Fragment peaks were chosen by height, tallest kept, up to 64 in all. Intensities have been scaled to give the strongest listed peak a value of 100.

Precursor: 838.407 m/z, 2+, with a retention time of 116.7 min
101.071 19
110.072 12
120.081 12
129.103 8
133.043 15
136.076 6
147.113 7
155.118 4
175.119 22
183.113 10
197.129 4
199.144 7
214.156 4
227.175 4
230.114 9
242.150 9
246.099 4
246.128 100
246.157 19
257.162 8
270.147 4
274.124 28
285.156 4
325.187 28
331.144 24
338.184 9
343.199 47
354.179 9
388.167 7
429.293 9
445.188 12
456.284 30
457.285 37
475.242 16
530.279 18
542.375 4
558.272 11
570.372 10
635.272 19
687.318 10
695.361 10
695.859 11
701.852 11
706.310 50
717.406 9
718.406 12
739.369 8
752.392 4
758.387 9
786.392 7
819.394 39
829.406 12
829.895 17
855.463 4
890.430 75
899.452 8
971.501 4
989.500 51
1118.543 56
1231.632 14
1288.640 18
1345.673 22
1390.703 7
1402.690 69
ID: C[Carbamidomethyl]LGGGLEVAIAC[Carbamidomethyl]HYR (confidence 0.99)
Mods: carbamidomethylation on C1 and carbamidomethylation on C12 | Monoisotopic mass: 1674.7970 Da | Backbone bonds with an ion: 14 of 14
Labelled peaks: imm. H = 110.072 | a1 = 133.043 | imm. Y = 136.076 | y1 = 175.119 | a2 = 246.128 | b2 = 274.124 | int. LGGG = 285.156 | b3 = 331.144 | y2 = 338.184 | b4 = 388.167 | b5 = 445.188 | y3 = 475.242 | a6 = 530.279 | b6 = 558.272 | y4 = 635.272 | b7 = 687.318 | y13²⁺ = 701.852 | y5 = 706.310 | y14²⁺ = 758.387 | b8 = 786.392 | y6 = 819.394 | prec-H2O²⁺ = 829.406 | prec-NH3²⁺ = 829.895 | y7 = 890.430 | y8 = 989.500 | y9 = 1118.543 | y10 = 1231.632 | y11 = 1288.640 | y12 = 1345.673 | y13 = 1402.690

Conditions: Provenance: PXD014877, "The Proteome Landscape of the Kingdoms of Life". Recorded for this sample: organism: Gallus gallus; fraction: high-pH fraction 7. Protease: trypsin. Run on Q Exactive, fragmented with HCD.